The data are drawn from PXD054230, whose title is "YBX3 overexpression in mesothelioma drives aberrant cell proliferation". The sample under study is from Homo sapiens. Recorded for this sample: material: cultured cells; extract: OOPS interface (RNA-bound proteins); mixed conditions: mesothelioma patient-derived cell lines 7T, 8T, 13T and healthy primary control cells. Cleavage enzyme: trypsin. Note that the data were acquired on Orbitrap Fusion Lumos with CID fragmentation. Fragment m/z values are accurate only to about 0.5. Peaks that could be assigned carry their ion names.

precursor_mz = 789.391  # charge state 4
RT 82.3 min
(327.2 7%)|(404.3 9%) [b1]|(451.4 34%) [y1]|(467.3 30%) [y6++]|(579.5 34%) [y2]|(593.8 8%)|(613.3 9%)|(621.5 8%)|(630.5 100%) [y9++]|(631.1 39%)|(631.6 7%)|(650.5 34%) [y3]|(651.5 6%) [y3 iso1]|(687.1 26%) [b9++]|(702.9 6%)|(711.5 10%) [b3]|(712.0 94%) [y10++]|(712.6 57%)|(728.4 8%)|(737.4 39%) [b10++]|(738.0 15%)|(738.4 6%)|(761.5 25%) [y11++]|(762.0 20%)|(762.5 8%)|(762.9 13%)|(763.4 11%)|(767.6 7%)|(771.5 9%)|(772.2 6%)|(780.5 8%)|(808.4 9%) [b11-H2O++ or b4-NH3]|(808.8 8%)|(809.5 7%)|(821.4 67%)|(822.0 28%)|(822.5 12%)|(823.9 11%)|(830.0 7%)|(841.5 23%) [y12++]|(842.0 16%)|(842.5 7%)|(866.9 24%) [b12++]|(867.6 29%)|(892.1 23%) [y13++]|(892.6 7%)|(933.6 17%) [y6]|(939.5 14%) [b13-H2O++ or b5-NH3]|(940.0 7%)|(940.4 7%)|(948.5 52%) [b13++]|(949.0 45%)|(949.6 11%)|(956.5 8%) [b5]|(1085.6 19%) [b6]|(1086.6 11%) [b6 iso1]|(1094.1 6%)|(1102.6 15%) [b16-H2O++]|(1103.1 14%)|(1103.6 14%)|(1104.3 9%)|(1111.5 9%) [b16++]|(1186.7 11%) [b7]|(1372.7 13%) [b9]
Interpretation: (+304.21)-VFC(+57.02)NMETGETC(+57.02)VYPTQPSVAQK(+304.21) (almost certain, 99%)
Modifications: a TMTpro tag on the N-terminus, carbamidomethylation on C3, carbamidomethylation on C11 and a TMTpro tag on K22
Chemical formula: C124[13C]14H218N30[15N]4O43S3
Matched intensity: 55%
Bond coverage: 14 of 21
Protein match: Collagen alpha-1(I) chain (COL1A1, P02452)
Location: 1289-1310
Protein's organism: Homo sapiens
Observed mass: 3153.535 Da